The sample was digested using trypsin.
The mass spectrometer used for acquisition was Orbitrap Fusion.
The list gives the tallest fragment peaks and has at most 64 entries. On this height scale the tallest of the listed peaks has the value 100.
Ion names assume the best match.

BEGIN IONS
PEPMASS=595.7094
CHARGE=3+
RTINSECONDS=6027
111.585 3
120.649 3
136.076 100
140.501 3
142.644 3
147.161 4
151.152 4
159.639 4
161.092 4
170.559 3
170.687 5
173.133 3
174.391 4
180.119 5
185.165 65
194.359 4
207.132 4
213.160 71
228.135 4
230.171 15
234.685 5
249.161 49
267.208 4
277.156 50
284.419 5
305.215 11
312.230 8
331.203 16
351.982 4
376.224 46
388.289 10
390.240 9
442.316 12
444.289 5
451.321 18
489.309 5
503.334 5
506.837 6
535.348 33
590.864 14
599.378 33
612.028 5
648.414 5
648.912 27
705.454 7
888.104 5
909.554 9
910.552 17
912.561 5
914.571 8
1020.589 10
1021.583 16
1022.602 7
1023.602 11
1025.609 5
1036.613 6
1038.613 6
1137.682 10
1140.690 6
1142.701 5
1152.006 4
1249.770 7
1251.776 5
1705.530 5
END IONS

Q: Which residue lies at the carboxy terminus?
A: Lysine (K)

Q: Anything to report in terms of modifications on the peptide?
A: Yes, the peptide is modified: a TMTpro tag on K9 and a TMTpro tag on K10.

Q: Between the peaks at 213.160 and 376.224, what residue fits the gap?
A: Gap 163.064: tyrosine (Y), residue mass 163.063.

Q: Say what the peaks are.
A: y1 +K(+304.21) (451.32) | y2^2+ +K(+304.21) (442.32) | y3^2+ +E (506.84) | y4^2+ +G (535.35) | y5^2+ +Q (599.38) | y6^2+ +V (648.91) | y7^2+ +L (705.45) | b2 +VL (213.16) | b3 +Y (376.22) | b4 +L (489.31) | y5-NH3^2+ (590.86) | a2 (185.17) | int VQ (228.14) | int LY-CO (249.16) | int LY (277.16) | int LYL (390.24) | Y immonium (136.08) | intact tag (305.22)

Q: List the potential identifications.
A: VLYLVQGEK(+304.21)K(+304.21)
Confidence in the match: very strong

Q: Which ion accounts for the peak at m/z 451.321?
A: m/z 451.321 = y1; the last residue (K), charge 1+.

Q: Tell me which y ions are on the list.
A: y1, y2, y3, y4, y5, y6 and y7.

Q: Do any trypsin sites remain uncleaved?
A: The chain stayed uncut after K9, which makes 1.